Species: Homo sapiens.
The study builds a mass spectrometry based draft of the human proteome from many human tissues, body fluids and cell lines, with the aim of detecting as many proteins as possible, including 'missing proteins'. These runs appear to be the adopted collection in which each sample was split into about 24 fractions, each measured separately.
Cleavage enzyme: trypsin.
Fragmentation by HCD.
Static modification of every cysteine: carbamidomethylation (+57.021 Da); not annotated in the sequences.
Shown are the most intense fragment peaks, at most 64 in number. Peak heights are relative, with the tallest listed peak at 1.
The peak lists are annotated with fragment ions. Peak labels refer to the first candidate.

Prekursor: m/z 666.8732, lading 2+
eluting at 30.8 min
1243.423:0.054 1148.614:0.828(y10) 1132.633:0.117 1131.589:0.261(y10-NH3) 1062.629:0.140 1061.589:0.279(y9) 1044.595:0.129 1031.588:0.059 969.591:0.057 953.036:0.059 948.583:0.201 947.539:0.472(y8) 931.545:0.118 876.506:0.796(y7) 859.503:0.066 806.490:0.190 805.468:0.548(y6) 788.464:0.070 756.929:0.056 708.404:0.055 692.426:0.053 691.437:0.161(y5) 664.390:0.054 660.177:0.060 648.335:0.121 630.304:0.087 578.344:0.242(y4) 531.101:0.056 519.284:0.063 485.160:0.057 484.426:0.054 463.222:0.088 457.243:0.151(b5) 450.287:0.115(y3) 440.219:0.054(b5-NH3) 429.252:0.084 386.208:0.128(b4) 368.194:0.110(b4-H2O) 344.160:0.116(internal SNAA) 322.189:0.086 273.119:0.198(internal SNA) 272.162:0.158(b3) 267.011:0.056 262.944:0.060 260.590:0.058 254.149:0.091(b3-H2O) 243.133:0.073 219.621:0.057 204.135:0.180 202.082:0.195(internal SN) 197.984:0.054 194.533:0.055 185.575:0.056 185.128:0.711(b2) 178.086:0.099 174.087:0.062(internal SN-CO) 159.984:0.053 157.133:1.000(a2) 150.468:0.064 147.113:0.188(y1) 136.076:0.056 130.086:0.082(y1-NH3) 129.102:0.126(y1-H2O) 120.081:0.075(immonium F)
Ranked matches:
1. ALSNAANLQRFK	confident
Chemical formula: C58H97N19O17 | Precursor error: +0.6 ppm | Bond coverage: 9 of 11 | Source protein: Spectrin alpha chain, erythrocytic 1 (SPTA1, P02549) | Location: 259-270 | Taxon: Homo sapiens